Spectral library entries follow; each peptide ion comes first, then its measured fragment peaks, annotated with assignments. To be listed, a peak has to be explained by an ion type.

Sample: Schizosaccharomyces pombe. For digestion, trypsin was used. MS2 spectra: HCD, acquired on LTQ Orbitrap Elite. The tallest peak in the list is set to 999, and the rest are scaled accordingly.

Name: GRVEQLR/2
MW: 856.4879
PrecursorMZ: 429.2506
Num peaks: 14
158.0923 313 y1-NH3
175.1188 997 y1
197.1035 502 b2-NH3
214.1306 284 b2
392.2298 197 y6-NH3++
416.2607 495 y3
420.2461 272 p-H2O++
420.7410 508 p-NH3++
442.2417 480 b4
545.3043 456 y4
570.2993 529 b5
644.3715 999 y5
655.3898 317 a6
683.3817 671 b6
Posterior probability: 99%